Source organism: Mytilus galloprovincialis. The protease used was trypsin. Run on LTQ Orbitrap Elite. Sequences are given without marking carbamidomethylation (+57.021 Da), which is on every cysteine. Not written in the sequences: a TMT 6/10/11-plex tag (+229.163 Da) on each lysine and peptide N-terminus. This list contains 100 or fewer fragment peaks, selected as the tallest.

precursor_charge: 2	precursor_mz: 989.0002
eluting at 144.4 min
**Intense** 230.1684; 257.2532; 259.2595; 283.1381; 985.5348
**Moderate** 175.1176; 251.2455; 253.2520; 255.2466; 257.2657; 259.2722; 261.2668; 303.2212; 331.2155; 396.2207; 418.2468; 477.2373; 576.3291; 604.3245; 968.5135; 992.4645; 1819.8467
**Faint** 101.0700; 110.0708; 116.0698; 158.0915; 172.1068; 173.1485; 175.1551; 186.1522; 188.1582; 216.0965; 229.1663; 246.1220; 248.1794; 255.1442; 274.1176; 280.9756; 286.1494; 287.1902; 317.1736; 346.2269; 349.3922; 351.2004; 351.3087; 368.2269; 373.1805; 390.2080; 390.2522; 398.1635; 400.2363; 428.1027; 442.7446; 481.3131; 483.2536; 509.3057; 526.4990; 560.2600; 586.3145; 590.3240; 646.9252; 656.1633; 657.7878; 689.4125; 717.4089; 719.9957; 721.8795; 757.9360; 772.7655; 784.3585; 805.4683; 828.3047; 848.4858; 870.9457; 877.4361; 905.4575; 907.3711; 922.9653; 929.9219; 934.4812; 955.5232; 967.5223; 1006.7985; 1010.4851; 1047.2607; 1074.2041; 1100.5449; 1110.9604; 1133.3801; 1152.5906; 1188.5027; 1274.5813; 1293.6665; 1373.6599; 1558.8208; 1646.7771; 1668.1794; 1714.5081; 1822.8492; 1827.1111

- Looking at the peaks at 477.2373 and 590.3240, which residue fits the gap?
  The difference is 113.0867, which corresponds to leucine or isoleucine (L/I), residue mass 113.0841.

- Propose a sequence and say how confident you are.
  * TSWICDPGQILSSQR: 0.99

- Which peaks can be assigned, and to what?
  985.5348  y9
230.1684  cleaved tag
283.1381  internal PGQ
992.4645  b6
418.2468  b2
604.3245  b3
576.3291  a3
331.2155  b1
175.1176  y1
968.5135  y9-NH3
303.2212  a1
396.2207  internal PGQI
477.2373  y4
390.2522  a2
967.5223  y9-H2O
877.4361  b5
689.4125  a4
509.3057  internal PGQIL
717.4089  b4
400.2363  b2-H2O
390.2080  y3
1646.7771  y14
101.0700  immonium Q
373.1805  y3-NH3
590.3240  y5
158.0915  y1-NH3
586.3145  b3-H2O
216.0965  internal SQ
398.1635  internal DPGQ
246.1220  internal SW-CO
286.1494  y2-NH3
274.1176  internal SW

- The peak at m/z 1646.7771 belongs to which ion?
  For m/z 1646.7771, the assignment is y14: the last 14 residues (SWICDPGQILSSQR), charge 1+.

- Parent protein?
  TPM domain-containing protein (MGAL_10B021973, A0A8B6HLK4), residues 59 to 73 (other genes whose proteins hold it: 1).